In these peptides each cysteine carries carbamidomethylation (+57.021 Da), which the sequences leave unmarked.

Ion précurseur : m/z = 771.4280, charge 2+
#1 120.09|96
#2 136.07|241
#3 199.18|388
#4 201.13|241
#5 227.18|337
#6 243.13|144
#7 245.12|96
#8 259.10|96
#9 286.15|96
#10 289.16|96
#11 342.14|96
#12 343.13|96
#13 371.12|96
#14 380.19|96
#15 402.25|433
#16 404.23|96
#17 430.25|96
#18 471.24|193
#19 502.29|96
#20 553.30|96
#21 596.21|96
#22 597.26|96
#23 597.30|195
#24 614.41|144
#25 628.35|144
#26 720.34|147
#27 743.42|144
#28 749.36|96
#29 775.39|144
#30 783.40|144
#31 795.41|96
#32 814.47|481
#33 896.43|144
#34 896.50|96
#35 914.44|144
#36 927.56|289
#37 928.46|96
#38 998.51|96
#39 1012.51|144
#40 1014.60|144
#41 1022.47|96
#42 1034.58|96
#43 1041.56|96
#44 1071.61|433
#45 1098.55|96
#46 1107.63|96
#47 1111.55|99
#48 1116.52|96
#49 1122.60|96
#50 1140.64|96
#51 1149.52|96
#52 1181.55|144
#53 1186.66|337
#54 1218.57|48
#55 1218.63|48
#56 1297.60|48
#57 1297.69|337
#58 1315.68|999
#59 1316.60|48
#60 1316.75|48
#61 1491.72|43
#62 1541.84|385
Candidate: LIEDGSLAELVLNR
Estimated confidence: 0.99
Modified residues: none
Chemical formula: C67H116N18O23
Calculated mass: 1540.8461 Da
Share of listed intensity explained: 54%
Protein's organism: Actinidia chinensis
Observed mass: 1540.841 Da
Order taken from the database: A8-E9, N13-R14
Assigned peaks: a2 = 199.18 | int SL = 201.13 | b2 = 227.18 | int IE = 243.13 | y2 = 289.16 | y3 = 402.25 | b4 = 471.24 | b6-H2O = 597.30 | y5 = 614.41 | y7 = 814.47 | y8 = 927.56 | b9 = 928.46 | y9 = 1014.60 | b10 = 1041.56 | y10 = 1071.61 | b11-H2O = 1122.60 | y11 = 1186.66 | y12-H2O = 1297.69 | y12 = 1315.68

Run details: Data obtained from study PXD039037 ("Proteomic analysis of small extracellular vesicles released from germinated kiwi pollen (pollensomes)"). Organism of origin: Actinidia chinensis. Sample conditions: material: extracellular vesicles from pollen; treatment: germinated pollen; medium: germination medium (10% sucrose, boric acid, calcium nitrate). Proteins were subjected to digestion with trypsin. Instrument: TripleTOF 6600.